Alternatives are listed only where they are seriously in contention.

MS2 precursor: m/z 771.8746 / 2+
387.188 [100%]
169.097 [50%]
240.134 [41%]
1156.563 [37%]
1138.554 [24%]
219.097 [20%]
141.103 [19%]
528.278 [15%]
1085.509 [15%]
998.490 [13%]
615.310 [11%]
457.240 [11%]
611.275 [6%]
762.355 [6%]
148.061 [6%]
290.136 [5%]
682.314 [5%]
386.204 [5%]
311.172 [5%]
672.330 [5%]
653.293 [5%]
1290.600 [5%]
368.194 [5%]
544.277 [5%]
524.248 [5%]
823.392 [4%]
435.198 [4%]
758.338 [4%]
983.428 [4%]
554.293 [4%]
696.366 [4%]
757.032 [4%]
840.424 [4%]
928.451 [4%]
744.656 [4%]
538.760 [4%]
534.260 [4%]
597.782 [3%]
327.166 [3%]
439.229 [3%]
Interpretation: ADKAAASGPASASAPAAE - almost certain
Formula: C63H103N19O26; Theoretical neutral mass: 1541.7322 Da; Explained intensity: 85%; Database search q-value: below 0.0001; Protein: Integral membrane protein 2C (Itm2c, Q91VK4); Protein positions: 18-35
Annotation:
387.188 [100%] (y4)
169.097 [50%] (internal PA)
240.134 [41%] (internal APA)
1156.563 [37%] (b14)
1138.554 [24%] (b14-18)
219.097 [20%] (y2)
141.103 [19%] (internal PA-28)
528.278 [15%] (b6)
1085.509 [15%] (b13)
998.490 [13%] (b12)
615.310 [11%] (b7)
457.240 [11%] (b5)
611.275 [6%] (?)
762.355 [6%] (?)
148.061 [6%] (y1)
290.136 [5%] (y3)
682.314 [5%] (?)
386.204 [5%] (b4)
311.172 [5%] (internal APAA)
672.330 [5%] (b8)
653.293 [5%] (?)
1290.600 [5%] (?)
368.194 [5%] (b4-18)
544.277 [5%] (?)
524.248 [5%] (?)
823.392 [4%] (b10-17)
435.198 [4%] (?)
758.338 [4%] (?)
983.428 [4%] (?)
554.293 [4%] (?)
696.366 [4%] (?)
757.032 [4%] (?)
840.424 [4%] (b10)
928.451 [4%] (?)
744.656 [4%] (?)
538.760 [4%] (?)
534.260 [4%] (b13-18^2)
597.782 [3%] (?)
327.166 [3%] (internal PASA)
439.229 [3%] (b5-18)

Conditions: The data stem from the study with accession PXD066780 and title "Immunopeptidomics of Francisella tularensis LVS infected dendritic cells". Enzyme: none (no digestion step). Mass spectrometer used: Q Exactive.